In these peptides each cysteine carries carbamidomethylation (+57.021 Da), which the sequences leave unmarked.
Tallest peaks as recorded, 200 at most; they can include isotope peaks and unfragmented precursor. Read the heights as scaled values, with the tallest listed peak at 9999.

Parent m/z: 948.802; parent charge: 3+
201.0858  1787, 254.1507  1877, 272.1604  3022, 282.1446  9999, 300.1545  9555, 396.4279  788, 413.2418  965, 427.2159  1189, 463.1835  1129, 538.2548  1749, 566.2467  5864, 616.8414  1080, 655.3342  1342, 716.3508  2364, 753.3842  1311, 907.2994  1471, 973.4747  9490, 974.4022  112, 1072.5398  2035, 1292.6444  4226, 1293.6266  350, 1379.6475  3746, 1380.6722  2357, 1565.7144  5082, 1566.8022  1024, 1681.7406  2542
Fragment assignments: 201.0858 = b2, 272.1604 = a3, 282.1446 = b3-18, 300.1545 = b3, 413.2418 = b4, 427.2159 = DPTI internal, 716.3508 = y5, 973.4747 = y8, 1072.5398 = y9, 1292.6444 = y11, 1379.6475 = y12, 1565.7144 = y13
First choice: (ac)-ASVLPDPTIDLDWSGYVGSIQEHFR
Certainty: good, 90%
Theoretical neutral mass: 2843.3766 Da | Bonds covered: 9 of 24 | Taxon: Sordaria macrospora | Neutral mass: 2843.384 Da | Stretches of unproven order: A1-S2, P5-D12, G15-Y16, G18-I20, Q21-R25

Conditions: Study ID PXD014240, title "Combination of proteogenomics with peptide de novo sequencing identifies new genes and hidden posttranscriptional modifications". The specimen is from Sordaria macrospora. Sample details: strain: R19027 (wild type); genotype: wild type; genome: PRJNA391581; material: mycelium; time: 7 days; medium: BMM liquid medium; method: trypsin digestion, pH 8. Protease used: trypsin.